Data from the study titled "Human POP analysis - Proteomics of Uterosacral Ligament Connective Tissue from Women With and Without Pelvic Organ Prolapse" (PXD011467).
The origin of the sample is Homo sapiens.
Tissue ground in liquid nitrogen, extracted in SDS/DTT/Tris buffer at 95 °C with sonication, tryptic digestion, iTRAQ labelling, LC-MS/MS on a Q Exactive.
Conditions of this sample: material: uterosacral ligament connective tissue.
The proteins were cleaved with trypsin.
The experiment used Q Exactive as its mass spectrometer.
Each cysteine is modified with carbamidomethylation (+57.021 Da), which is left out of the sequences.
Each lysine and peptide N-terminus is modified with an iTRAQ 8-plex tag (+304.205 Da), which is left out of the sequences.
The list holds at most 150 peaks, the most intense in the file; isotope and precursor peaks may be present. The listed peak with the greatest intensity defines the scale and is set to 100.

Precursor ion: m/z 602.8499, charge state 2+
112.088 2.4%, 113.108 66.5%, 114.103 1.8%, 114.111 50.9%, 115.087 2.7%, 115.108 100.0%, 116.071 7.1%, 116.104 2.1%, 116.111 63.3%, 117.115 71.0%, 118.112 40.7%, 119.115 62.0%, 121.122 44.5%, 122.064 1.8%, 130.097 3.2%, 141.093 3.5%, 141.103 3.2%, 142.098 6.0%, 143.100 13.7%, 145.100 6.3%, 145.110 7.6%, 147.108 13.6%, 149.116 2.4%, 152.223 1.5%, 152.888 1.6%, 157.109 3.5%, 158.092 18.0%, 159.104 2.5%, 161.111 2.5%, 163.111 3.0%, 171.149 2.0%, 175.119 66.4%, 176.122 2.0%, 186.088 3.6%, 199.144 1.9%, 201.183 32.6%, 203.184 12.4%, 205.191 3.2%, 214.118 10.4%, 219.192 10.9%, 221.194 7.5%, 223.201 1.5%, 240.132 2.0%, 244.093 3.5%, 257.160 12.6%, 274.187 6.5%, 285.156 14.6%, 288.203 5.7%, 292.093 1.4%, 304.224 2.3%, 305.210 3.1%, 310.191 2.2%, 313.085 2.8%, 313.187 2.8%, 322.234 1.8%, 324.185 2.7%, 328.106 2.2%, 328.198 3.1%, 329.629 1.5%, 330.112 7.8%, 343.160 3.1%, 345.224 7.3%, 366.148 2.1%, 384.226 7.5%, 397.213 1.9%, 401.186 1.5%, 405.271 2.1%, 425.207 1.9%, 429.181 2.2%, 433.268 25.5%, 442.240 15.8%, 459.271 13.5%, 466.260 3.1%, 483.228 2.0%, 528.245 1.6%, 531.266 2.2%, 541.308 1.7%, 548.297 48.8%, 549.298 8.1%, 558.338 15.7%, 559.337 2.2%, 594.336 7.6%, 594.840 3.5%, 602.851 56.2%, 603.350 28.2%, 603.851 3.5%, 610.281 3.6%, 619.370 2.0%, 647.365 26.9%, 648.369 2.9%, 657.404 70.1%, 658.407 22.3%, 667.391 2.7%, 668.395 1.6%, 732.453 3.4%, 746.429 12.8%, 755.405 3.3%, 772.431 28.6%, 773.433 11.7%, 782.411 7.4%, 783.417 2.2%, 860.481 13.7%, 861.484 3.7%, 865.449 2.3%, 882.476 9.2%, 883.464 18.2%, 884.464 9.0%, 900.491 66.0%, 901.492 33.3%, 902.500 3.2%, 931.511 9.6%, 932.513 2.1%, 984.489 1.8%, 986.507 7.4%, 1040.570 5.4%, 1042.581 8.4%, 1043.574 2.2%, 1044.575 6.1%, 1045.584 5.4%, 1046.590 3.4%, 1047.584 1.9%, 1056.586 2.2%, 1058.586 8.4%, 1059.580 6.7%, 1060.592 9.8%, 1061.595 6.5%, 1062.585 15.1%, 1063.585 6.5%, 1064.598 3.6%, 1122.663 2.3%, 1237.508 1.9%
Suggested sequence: QDVVNAVR
Conf.: very strong
Other possibilities: none found
Precursor error: -2.1 ppm; Explained intensity: 70%; Backbone bonds with an ion: 7 of 7; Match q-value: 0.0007; From protein: Collagen alpha-3(VI) chain (COL6A3, P12111); Observed mass: 1203.685 Da; Order not shown by the fragments: none
Fragment matches:
| m/z | ion |
|---|---|
| 115.108 | reporter ion |
| 117.115 | reporter ion |
| 657.404 | y6+ |
| 113.108 | reporter ion |
| 175.119 | y1+ |
| 116.111 | reporter ion |
| 119.115 | reporter ion |
| 602.851 | prec++ |
| 114.111 | reporter ion |
| 548.297 | b2+ |
| 121.122 | reporter ion |
| 118.112 | reporter ion |
| 772.431 | y7+ |
| 603.350 | prec++ isotope |
| 647.365 | b3+ |
| 433.268 | b1+ |
| 658.407 | y6+ isotope |
| 158.092 | y1-NH3+ |
| 442.240 | y4-NH3+ |
| 558.338 | y5+ |
| 285.156 | internal VNA |
| 860.481 | b5+ |
| 459.271 | y4+ |
| 746.429 | b4+ |
| 257.160 | y2-NH3+ |
| 773.433 | y7+ isotope |
| 214.118 | internal VN |
| 931.511 | b6+ |
| 549.298 | b2+ isotope |
| 594.336 | prec-NH3++ |
| 384.226 | internal VVNA |
| 345.224 | y3+ |
| 274.187 | y2+ |
| 861.484 | b5+ isotope |
| 186.088 | internal NA |
| 603.851 | prec++ 2nd isotope |
| 157.109 | y1-H2O+ |
| 594.840 | prec-NH3++ isotope |
| 755.405 | y7-NH3+ |
| 328.198 | y3-NH3+ |
| 305.210 | whole tag |
| 648.369 | b3+ isotope |
| 313.187 | internal VVN |
| 112.088 | imm R-NH3 |
| 559.337 | y5+ isotope |
| 531.266 | b2-NH3+ |
| 116.104 | reporter ion |
| 932.513 | b6+ isotope |
| 405.271 | a1+ |
| 176.122 | y1+ isotope |
| 619.370 | a3+ |
| 171.149 | internal VV-CO |
| 199.144 | internal VV |
| 114.103 | reporter ion |
| 541.308 | y5-NH3+ |